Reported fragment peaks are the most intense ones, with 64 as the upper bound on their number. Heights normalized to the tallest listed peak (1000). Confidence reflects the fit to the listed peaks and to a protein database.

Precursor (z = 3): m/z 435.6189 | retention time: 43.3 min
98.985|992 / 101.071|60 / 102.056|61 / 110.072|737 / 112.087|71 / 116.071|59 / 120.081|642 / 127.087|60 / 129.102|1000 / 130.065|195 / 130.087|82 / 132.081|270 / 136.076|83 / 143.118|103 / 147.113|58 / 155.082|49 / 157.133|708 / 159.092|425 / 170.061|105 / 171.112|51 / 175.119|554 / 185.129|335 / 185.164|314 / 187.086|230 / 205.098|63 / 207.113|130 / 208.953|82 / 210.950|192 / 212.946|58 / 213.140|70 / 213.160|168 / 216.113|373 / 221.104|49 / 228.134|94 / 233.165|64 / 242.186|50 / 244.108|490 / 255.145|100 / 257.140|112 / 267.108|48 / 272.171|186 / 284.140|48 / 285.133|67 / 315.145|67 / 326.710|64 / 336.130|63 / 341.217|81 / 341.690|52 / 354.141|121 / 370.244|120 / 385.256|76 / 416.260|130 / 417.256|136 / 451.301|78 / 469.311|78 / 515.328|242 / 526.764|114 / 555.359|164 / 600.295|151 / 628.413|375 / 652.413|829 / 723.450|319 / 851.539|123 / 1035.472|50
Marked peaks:
652.413 → y6
157.133 → a2
175.119 → y1
185.129 → b2
723.450 → y7
272.171 → y2
555.359 → y5
851.539 → y8
370.244 → int GIKA
255.145 → y2-NH3
341.217 → b4
385.256 → y3
112.087 → Imm-R-NH3
326.710 → y6++
Peptide: ALVGIKAPGIIPR
Confidence in the match: very strong
Alternative assignments: none found
Mods: none; Chemical formula: C61H109N17O14; Calculated mass: 1303.8340 Da; Precursor error: +0.7 ppm; Matched intensity: 28%; Bonds covered: 9 of 12; Measured neutral mass: 1303.835 Da; Order not fixed by the main ion series: A1-L2, V3-G4, G9-I10

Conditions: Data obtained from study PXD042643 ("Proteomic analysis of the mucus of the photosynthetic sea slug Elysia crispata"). Derived from Elysia crispata. The study characterises the protein composition of mucus secreted by the photosynthetic sea slug Elysia crispata. Mucus was collected from laboratory-reared adults as three pooled samples (seven animals each) to assess sampling reproducibility and annotate mucus protein functions. Recorded for this sample: material: mucus; time: adult. Proteins were subjected to digestion with trypsin. Instrument = Q Exactive; fragmentation = HCD.